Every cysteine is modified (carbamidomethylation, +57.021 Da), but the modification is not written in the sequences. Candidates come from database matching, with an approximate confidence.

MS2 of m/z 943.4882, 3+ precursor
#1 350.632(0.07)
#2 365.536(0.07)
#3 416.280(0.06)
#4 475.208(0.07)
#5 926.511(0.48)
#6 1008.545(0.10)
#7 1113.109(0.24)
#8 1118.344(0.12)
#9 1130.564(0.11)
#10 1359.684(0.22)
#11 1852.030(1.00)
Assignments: 1130.56 (y9), 1852.03 (y16), 926.51 (y16 2+), 1113.11 (y19 2+ +PLY)
Interpretation: (ac)-SMVDEPLYPIAVLIDELKNDDIQR
Est. probability: 0.60
Precursor neutral mass: 2827.443 Da

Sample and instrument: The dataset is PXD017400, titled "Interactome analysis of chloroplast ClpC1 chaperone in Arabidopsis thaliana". The sample derives from Arabidopsis thaliana. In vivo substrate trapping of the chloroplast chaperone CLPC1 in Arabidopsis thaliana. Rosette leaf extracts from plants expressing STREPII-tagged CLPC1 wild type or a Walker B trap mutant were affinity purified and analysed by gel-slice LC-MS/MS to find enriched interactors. Conditions of this sample: material: rosette leaf, StrepTactin affinity eluate. Digestion enzyme: trypsin. Run on Q Exactive.